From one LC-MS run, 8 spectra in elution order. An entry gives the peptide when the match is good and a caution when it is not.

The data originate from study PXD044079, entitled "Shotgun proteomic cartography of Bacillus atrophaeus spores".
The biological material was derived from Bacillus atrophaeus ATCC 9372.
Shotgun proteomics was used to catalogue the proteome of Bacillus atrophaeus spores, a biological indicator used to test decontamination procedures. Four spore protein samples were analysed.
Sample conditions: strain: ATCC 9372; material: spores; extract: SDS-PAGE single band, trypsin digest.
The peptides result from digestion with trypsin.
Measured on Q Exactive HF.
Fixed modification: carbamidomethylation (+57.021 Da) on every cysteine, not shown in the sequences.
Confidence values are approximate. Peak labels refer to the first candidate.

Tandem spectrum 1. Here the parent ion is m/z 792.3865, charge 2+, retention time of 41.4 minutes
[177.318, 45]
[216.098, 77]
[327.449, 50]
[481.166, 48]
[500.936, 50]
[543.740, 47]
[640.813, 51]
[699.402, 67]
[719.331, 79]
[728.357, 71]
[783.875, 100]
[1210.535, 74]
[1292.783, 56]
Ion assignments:
* 699.402 = y6
* 216.098 = b2 +SQ
* 481.166 = b4 +QD[+21.9819]
* 1210.535 = b10
* 719.331 = b12(2+) +VQ
* 783.875 = precursor-NH3(2+)
Match: SQQDFEKPVEVQK + a sodium ion in place of a proton (+21.982 Da) (site open)
Assignment confidence: 0.40

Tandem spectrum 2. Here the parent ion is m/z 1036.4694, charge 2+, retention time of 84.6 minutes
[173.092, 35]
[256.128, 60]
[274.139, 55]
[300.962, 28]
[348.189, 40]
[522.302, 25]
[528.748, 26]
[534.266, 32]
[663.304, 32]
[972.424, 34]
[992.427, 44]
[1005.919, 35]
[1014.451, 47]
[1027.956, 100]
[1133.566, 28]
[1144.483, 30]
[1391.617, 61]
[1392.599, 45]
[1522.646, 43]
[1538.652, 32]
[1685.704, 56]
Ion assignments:
* 348.189 = y3 +NSK
* 534.266 = y4 +W
* 1014.451 = y8
* 1391.617 = y11 +TFE
* 1522.646 = y12 +M
* 1685.704 = y13 +Y
* 173.092 = b2 +TA
* 274.139 = b3 +T
* 1538.652 = b13
* 256.128 = b3-H2O
* 663.304 = b6-H2O
* 1027.956 = precursor-NH3(2+)
Match: TATIYMTFENSKEWNSK and a sodium ion in place of a proton (+21.982 Da), position not fixed by the fragments
Assignment confidence: 0.90

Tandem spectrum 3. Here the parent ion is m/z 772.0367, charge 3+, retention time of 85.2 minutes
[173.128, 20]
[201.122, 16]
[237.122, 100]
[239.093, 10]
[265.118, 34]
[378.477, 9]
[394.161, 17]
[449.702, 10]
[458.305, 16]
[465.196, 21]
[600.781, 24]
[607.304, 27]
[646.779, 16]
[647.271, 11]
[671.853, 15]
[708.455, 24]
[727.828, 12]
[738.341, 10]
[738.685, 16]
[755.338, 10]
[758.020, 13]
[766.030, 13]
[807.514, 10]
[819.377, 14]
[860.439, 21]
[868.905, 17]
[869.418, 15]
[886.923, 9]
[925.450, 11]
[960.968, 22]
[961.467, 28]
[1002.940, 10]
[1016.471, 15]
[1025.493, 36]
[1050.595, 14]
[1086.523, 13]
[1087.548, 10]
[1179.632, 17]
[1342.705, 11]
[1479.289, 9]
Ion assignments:
* 607.304 = y5
* 860.439 = y8 +PGV
* 755.338 = y14(2+)
* 819.377 = y15(2+) +K
* 868.905 = y16(2+) +V
* 925.450 = y17(2+) +I
* 960.968 = y18(2+) +A
* 1025.493 = y19(2+) +E
* 265.118 = b2 +TY
* 394.161 = b3 +E
* 465.196 = b4 +A
* 727.828 = b13(2+)
* 1016.471 = y19-H2O(2+)
* 237.122 = a2
* 766.030 = precursor-H2O(3+)
* 961.467 = y18(2+) 13C
Match: TYEAIVKGDNVPEPGVPESFK, carrying a calcium ion in place of two protons (+37.947 Da) at an undetermined site
Assignment confidence: 0.40

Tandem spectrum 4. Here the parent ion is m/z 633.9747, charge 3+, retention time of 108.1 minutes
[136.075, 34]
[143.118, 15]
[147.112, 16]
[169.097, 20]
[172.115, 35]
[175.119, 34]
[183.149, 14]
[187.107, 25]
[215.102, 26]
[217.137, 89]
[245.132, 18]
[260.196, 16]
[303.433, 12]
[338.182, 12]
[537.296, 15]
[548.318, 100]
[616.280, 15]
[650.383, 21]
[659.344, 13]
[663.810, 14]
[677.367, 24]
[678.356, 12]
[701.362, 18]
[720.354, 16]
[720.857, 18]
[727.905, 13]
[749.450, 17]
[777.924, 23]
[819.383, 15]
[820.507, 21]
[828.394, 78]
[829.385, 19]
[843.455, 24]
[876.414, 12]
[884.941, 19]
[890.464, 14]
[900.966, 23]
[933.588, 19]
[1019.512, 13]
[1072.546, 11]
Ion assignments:
* 175.119 = y1 +R
* 548.318 = y4 +PYI
* 677.367 = y5 +E
* 890.464 = y7 +NV
* 1019.512 = y8 +E
* 663.810 = y11(2+) +GE[+21.9819]V
* 720.354 = y12(2+) +I
* 828.394 = y14(2+) +SE
* 884.941 = y15(2+) +L
* 245.132 = b2 +ML
* 659.344 = y5-H2O
* 819.383 = y14-H2O(2+)
* 876.414 = y15-NH3(2+)
* 217.137 = a2
* 136.075 = imm(Y)
* 720.857 = y12(2+) 13C
Match: MLSEIGEVENVEPYIR with a sodium ion in place of a proton (+21.982 Da) (unlocalised)
Assignment confidence: 0.90

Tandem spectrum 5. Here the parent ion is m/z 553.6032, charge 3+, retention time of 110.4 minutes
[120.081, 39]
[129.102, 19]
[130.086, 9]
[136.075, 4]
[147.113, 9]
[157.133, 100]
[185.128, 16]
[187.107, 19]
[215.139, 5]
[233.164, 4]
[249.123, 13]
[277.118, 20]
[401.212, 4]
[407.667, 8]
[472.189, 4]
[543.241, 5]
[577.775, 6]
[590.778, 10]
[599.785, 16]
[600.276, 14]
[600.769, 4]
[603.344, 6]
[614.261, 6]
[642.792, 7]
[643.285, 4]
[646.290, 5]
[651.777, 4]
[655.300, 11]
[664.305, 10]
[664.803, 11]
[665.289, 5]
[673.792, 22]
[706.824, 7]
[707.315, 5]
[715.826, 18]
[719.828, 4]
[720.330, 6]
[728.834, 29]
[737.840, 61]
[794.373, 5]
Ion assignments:
* 147.113 = y1 +K
* 603.344 = y6
* 543.241 = y10(2+)
* 599.785 = y11(2+) +I
* 664.305 = y12(2+) +E
* 737.840 = y13(2+) +F
* 794.373 = y14(2+) +I
* 185.128 = b2 +AI
* 129.102 = y1-H2O
* 130.086 = y1-NH3
* 590.778 = y11-H2O(2+)
* 655.300 = y12-H2O(2+)
* 728.834 = y13-H2O(2+)
* 157.133 = a2
* 249.123 = int FE-CO
* 277.118 = int FE
* 120.081 = imm(F)
* 664.803 = y12(2+) 13C
Match: AIFEISDEINGLATK + a calcium ion in place of two protons (+37.947 Da) (site open)
Assignment confidence: 0.90

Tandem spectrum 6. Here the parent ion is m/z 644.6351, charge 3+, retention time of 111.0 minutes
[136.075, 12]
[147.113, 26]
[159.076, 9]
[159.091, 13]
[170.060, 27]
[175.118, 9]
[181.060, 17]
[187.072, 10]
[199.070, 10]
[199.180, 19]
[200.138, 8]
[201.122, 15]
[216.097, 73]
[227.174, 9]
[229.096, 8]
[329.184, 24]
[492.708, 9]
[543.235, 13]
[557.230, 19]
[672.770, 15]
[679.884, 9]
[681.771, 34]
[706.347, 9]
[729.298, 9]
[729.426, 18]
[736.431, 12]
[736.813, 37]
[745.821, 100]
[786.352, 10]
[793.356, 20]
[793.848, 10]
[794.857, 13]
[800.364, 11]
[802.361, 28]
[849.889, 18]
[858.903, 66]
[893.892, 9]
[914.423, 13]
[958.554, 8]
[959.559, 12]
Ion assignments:
* 147.113 = y1 +K
* 706.347 = y6
* 745.821 = y12(2+)
* 802.361 = y13(2+) +I
* 858.903 = y14(2+) +L
* 216.097 = b2 +SQ
* 329.184 = b3 +L
* 800.364 = b13(2+)
* 736.813 = y12-H2O(2+)
* 793.356 = y13-H2O(2+)
* 793.848 = y13-NH3(2+)
* 849.889 = y14-H2O(2+)
* 914.423 = y15-NH3(2+)
* 199.070 = b2-NH3
* 159.076 = int GE-CO
* 187.072 = int GE
* 199.180 = int LI-CO
* 227.174 = int LI
Match: SQLIPFMEELMNKGEK and a calcium ion in place of two protons (+37.947 Da), position not fixed by the fragments
Assignment confidence: 0.40

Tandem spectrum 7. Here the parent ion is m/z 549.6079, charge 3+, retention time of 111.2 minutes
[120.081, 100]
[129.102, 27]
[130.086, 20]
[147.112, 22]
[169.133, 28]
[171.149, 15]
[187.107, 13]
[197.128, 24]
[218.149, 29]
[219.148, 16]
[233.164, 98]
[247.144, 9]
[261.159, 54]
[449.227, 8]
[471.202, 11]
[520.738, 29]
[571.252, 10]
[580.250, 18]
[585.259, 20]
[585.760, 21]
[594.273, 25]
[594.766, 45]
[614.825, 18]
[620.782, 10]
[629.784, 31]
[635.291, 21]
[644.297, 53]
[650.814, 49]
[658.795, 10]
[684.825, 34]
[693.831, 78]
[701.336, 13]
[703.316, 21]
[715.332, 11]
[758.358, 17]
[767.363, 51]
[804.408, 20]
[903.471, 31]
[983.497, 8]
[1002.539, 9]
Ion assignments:
* 147.112 = y1 +K
* 218.149 = y2 +A
* 594.766 = y12(2+)
* 644.297 = y13(2+) +V
* 693.831 = y14(2+) +V
* 767.363 = y15(2+) +F
* 261.159 = b2 +LF
* 129.102 = y1-H2O
* 130.086 = y1-NH3
* 585.760 = y12-H2O(2+)
* 635.291 = y13-H2O(2+)
* 684.825 = y14-H2O(2+)
* 758.358 = y15-H2O(2+)
* 233.164 = a2
* 219.148 = int FV-CO
* 247.144 = int FV
* 120.081 = imm(F)
Match: LFVVGGAGSLFVDEAK with a calcium ion in place of two protons (+37.947 Da) (unlocalised)
Assignment confidence: 0.40

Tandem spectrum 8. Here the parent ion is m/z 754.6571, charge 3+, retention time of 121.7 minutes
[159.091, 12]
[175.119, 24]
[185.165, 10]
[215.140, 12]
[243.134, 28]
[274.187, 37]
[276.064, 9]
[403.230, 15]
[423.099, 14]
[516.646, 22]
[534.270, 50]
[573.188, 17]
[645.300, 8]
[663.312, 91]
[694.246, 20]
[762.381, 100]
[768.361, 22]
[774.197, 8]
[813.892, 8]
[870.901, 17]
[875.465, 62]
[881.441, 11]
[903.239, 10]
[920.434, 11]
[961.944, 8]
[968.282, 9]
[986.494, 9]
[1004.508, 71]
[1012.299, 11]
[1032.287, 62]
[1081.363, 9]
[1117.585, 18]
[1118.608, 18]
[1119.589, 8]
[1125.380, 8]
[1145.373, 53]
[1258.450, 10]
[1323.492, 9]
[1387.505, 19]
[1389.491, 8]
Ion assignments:
* 175.119 = y1 +R
* 274.187 = y2 +V
* 403.230 = y3 +E
* 534.270 = y4 +M
* 663.312 = y5 +E
* 762.381 = y6 +V
* 875.465 = y7 +L
* 1004.508 = y8 +E
* 1117.585 = y9 +L
* 870.901 = y14(2+)
* 920.434 = y15(2+) +V
* 276.064 = b2 +CD
* 423.099 = b3 +M[+15.9949]
* 774.197 = b6 +VDD[+21.9819]
* 903.239 = b7 +E
* 1032.287 = b8 +E
* 1145.373 = b9 +L
* 1258.450 = b10 +L
* 1387.505 = b11 +E
* 645.300 = y5-H2O
* 986.494 = y8-H2O
* 1323.492 = b11-CH4SO
* 215.140 = int EL-CO
* 243.134 = int EL
Match: CDM[+15.9949]VDDEELLELVEMEVR plus a sodium ion in place of a proton (+21.982 Da), site not determined
Assignment confidence: 0.90